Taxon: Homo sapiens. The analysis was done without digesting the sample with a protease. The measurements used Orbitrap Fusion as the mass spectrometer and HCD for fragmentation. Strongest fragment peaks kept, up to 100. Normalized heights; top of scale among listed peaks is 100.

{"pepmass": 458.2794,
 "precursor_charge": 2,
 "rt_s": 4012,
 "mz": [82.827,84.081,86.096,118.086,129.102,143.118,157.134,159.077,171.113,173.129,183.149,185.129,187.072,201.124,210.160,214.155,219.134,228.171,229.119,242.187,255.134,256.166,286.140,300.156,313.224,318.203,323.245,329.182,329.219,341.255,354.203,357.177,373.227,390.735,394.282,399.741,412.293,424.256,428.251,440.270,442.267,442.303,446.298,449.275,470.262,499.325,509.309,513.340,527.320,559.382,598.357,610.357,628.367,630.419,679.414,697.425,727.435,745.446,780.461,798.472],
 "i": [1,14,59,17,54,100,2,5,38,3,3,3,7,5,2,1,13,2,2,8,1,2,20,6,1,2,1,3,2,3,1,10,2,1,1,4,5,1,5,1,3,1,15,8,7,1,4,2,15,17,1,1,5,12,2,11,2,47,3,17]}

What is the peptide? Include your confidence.
GLDALKVTV (0.99)

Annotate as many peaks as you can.
a2 (143.118) | imm L/I (86.096) | y7 (745.446) | b2 (171.113) | b3 (286.140) | y1 (118.086) | b8 (798.472) | y5 (559.382) | y4 (446.298) | imm K-NH3 (84.081) | y2 (219.134) | y6 (630.419) | b7 (697.425) | b4 (357.177) | internal-LK (242.187) | parent-H2O++ (449.275) | b5 (470.262) | internal-DA (187.072) | internal-LDA (300.156) | internal-ALKV (412.293) | internal-DA-CO (159.077) | internal-DALK (428.251) | y2-H2O (201.124) | b8++ (399.741) | a4 (329.182) | a5 (442.267) | internal-LKV (341.255) | b8-H2O (780.461) | internal-AL (185.129) | y7++ (373.227) | internal-LD (229.119) | internal-KVT (329.219) | internal-KV (228.171) | y7-H2O (727.435) | y3 (318.203) | b7-H2O (679.414) | internal-AL-CO (157.134) | internal-ALK (313.224) | b6 (598.357) | internal-LKVT (442.303) | b8-H2O++ (390.735)

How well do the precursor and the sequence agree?
Against the calculated m/z of 458.2791, the error is +0.6 ppm.

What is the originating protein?
Hexokinase-2 (HK2, P52789), residues 850 to 858.

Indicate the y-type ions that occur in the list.
y1, y2, y3, y4, y5, y6 and y7.